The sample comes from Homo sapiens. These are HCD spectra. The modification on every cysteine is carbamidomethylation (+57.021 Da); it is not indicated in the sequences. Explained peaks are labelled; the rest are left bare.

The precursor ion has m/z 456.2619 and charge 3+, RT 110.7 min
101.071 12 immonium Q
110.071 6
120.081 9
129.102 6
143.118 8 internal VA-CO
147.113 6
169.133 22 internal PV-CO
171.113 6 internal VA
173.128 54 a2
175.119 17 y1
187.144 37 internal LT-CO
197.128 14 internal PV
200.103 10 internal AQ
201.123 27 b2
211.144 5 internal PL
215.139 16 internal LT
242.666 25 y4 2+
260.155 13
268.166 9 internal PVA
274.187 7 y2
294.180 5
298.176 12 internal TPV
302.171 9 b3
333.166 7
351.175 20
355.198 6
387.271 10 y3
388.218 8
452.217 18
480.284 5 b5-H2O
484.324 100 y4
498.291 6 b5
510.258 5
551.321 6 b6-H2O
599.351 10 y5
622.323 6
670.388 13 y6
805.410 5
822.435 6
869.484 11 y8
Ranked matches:
- SLTPVAQADPLVR [0.99]
Modified residues: none; Calculated mass: 1365.7616 Da; Mass error: +1.6 ppm; Explained intensity: 78%; Bonds covered: 9 of 12; Protein: Caprin-1 (CAPRIN1, Q14444); Residues: 343-355; Residues the ladder does not order: S1-L2, P4-V5, A6-Q7